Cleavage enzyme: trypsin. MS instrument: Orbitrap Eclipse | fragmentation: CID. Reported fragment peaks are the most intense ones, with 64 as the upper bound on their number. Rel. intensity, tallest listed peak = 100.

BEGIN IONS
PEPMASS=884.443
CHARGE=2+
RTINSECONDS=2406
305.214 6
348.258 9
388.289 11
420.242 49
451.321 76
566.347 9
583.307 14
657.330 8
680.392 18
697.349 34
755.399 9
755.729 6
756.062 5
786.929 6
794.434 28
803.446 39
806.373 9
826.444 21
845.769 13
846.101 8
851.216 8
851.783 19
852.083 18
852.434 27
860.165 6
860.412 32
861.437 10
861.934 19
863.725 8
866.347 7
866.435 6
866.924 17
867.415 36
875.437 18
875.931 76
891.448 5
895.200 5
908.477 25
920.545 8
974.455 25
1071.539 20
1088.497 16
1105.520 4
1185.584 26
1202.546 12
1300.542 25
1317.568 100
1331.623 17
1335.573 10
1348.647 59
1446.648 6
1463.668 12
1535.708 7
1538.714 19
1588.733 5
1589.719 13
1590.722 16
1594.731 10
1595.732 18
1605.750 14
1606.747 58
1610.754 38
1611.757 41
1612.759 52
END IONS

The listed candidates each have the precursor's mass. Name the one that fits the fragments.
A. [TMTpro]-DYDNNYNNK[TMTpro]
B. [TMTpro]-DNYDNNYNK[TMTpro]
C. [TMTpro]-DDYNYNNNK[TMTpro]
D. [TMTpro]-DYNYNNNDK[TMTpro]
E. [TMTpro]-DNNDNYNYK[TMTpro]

D - [TMTpro]-DYNYNNNDK[TMTpro].

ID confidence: 99%
Fragment annotation: 305.214 tag ion | 420.242 b(1) | 451.321 y(1) | 566.347 y(2) | 583.307 b(2) | 680.392 y(3) | 697.349 b(3) | 794.434 y(4) | 860.412 b(4) | 875.437 p-H2O²⁺ | 875.931 p-NH3²⁺ | 891.448 y(5)-NH3 | 908.477 y(5) | 974.455 b(5) | 1071.539 y(6) | 1088.497 b(6) | 1185.584 y(7) | 1202.546 b(7) | 1300.542 b(8)-NH3 | 1317.568 b(8) | 1331.623 y(8)-NH3 | 1348.647 y(8)